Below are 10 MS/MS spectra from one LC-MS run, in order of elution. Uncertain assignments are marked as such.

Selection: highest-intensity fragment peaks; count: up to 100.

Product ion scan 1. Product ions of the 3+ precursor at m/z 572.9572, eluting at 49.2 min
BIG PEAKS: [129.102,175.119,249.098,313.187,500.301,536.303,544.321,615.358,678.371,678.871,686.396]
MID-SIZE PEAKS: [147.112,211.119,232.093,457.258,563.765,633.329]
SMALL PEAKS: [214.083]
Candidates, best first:
1. SGSEPHGHLQAAGLAQR with an M+1 precursor: 0.90
Precursor neutral mass: 1715.850 Da (M+1 peak)
Peak identities: 544.321 is y(5)+ | 686.396 is y(7)+ | 175.119 is y(1)+ | 678.871 is y(13)++ M+1 | 678.371 is y(13)++ | 313.187 is int LQA | 615.358 is y(6)+ | 232.093 is b(3)+ | 214.083 is b(3)-H2O+

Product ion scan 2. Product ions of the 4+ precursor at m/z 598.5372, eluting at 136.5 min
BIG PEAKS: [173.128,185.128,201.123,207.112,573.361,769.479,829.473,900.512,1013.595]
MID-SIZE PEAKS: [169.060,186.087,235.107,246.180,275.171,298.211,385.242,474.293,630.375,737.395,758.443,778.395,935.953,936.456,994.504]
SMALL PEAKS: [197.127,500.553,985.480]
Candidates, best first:
1. GQC[Carbamidomethyl]TELC[Carbamidomethyl]GKDHGFMPVVVEVK with an M+1 precursor: 0.90
Precursor neutral mass: 2390.120 Da (M+1 peak)
Peak identities: 900.512 is y(8)+ | 769.479 is y(7)+ | 573.361 is y(5)+ | 186.087 is b(2)+ | 169.060 is b(2)-NH3+ | 298.211 is int VVV | 246.180 is y(2)+ | 385.242 is y(7)++ | 474.293 is y(4)+

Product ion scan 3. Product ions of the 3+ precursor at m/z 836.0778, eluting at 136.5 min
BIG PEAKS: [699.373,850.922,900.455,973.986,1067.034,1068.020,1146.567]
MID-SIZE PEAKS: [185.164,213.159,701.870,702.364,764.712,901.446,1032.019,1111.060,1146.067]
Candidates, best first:
1. ATAQ[Deamidated]WFVGMDKQPSTGEPLRER with an M+1 precursor: 0.45
2. ATAQWFVGMDKQPSTGEPLRER with an M+2 precursor: 0.15
Precursor neutral mass: 2505.212 Da (M+1 peak)
Peak identities, taking the likeliest candidate: 973.986 is y(17)++ | 850.922 is y(15)++ | 1067.034 is y(18)++ | 900.455 is y(16)++ | 699.373 is y(12)++

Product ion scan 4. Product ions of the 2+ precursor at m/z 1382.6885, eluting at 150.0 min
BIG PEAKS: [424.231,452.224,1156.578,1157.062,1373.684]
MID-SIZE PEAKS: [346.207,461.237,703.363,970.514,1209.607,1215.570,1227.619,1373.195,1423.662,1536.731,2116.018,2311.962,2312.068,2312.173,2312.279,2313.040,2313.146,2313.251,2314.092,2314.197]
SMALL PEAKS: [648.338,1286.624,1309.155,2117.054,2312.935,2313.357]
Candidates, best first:
1. AVSGHPVGAYFEAHIEQGPILEDQAK with an M+1 precursor: 0.90
Precursor neutral mass: 2763.362 Da (M+1 peak)
Peak identities: 452.224 is b(5)+ | 1373.684 is parent-NH3++ | 1156.578 is y(21)++ | 424.231 is a(5)+ | 1227.619 is y(11)+ | 970.514 is y(9)+ | 703.363 is y(6)+ | 1373.195 is parent-H2O++ | 1209.607 is b(23)++ | 461.237 is y(4)+ | 2312.173 is y(21)+ | 1536.731 is b(15)+ | 2116.018 is y(19)+ | 346.207 is y(3)+ | 1423.662 is b(14)+ | 1215.570 is b(12)+ | 1286.624 is b(13)+ | 648.338 is b(7)+ | 1309.155 is b(25)++

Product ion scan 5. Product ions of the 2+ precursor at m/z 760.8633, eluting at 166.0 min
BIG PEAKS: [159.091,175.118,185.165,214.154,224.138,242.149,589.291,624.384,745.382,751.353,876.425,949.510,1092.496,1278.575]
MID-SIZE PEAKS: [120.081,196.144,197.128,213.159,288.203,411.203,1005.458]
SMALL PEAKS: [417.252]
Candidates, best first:
1. QLWSEMGVGDEIR with an M+1 precursor: 0.99
Precursor neutral mass: 1519.712 Da (M+1 peak)
Peak identities: 1278.575 is y(11)+ | 159.091 is W immonium | 1092.496 is y(10)+ | 214.154 is a(2)+ | 745.382 is y(7)+ | 876.425 is y(8)+ | 751.353 is parent-H2O++ | 589.291 is y(5)+ | 175.118 is y(1)+ | 224.138 is b(2)-H2O+ | 242.149 is b(2)+ | 1005.458 is y(9)+ | 411.203 is b(3)-NH3+ | 288.203 is y(2)+

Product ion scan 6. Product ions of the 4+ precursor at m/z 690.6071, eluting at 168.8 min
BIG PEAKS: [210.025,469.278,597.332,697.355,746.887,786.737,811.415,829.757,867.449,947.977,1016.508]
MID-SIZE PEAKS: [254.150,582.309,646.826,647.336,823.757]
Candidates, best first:
1. GTLELNVHSSVEVTEESGELRFVAR with an M+1 precursor: 0.90
Precursor neutral mass: 2758.399 Da (M+1 peak)
Peak identities: 1016.508 is y(18)++ | 697.355 is y(12)++ | 947.977 is y(17)++ | 867.449 is y(23)+++ | 829.757 is y(22)+++ | 786.737 is y(21)+++ | 746.887 is y(13)++ | 811.415 is y(14)++ | 254.150 is b(3)-H2O+ | 646.826 is y(11)++ | 582.309 is y(10)++

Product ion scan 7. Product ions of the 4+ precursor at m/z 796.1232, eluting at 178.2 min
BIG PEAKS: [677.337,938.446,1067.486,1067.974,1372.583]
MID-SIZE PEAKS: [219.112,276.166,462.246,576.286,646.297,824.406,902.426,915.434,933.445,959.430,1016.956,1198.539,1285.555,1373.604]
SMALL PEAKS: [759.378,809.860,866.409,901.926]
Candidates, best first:
1. NRYPDLSSLTDDALEQHWHAFGHQEGR with an M+2 precursor: 0.90
Precursor neutral mass: 3180.464 Da (M+2 peak)
Peak identities: 1067.486 is y(18)++ | 1016.956 is y(17)++ | 933.445 is b(8)+ | 646.297 is b(5)+ | 915.434 is b(8)-H2O+ | 902.426 is y(15)++ M+1 | 959.430 is y(16)++ | 866.409 is y(14)++ | 901.926 is y(15)++ | 759.378 is b(6)+ | 809.860 is y(13)++

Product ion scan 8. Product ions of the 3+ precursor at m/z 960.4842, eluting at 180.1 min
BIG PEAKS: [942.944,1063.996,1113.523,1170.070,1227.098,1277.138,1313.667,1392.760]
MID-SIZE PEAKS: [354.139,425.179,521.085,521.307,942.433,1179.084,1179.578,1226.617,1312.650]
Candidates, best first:
1. GPVATILVQDGTLRQGDMVLC[Carbamidomethyl]GSNYGR with an M+2 precursor: 0.90
Precursor neutral mass: 2878.431 Da (M+2 peak)
Peak identities: 1170.070 is y(21)++ | 1113.523 is y(20)++ | 1063.996 is y(19)++ | 1277.138 is y(23)++ | 942.433 is y(17)++ | 1312.650 is y(24)++ | 1226.617 is y(22)++ | 521.307 is b(6)-H2O+

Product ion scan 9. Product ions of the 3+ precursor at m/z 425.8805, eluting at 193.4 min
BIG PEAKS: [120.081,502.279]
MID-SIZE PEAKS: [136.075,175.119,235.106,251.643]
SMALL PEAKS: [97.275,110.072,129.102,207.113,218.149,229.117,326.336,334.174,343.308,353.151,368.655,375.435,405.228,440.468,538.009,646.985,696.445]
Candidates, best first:
1. SFVEYFPMVR with an M+1 precursor: 0.99
Precursor neutral mass: 1274.620 Da (M+1 peak)
Peak identities: 120.081 is F immonium | 502.279 is y(4)+ | 251.643 is y(4)++ | 136.075 is Y immonium | 235.106 is b(2)+ | 175.119 is y(1)+ | 405.228 is y(3)+ | 207.113 is a(2)+ | 334.174 is b(3)+ | 229.117 is int VE

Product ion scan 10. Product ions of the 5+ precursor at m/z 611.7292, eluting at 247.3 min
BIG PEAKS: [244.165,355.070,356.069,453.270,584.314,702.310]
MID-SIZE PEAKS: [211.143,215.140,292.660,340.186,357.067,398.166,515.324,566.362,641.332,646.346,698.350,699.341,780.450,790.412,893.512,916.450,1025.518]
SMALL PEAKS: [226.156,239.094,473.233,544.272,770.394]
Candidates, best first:
1. IPLELVDVADQLKDVDFKVFAGPANDPK with an M+1 precursor: 0.90
Precursor neutral mass: 3053.610 Da (M+1 peak)
Peak identities: 244.165 is y(2)+ | 453.270 is b(4)+ | 566.362 is b(5)+ | 398.166 is int PAND | 340.186 is int PLE | 780.450 is b(7)+ | 698.350 is y(7)+ | 641.332 is y(6)+ | 916.450 is y(9)+ | 211.143 is b(2)+ | 544.272 is y(5)+ | 473.233 is y(4)+ | 226.156 is y(2)-H2O+

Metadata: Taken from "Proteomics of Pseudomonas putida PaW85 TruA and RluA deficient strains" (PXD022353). In terms of species, the sample is from Pseudomonas putida KT2440. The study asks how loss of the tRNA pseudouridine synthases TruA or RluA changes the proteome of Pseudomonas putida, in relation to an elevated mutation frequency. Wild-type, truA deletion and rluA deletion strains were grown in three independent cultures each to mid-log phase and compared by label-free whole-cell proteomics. Conditions of this sample: strain: PaW85 (KT2440 isogenic); material: whole cells; genotype: wild type; medium: M9 glucose + casamino acids; time: mid-log phase. For digestion, trypsin was used. Acquisition instrument: LTQ Orbitrap XL.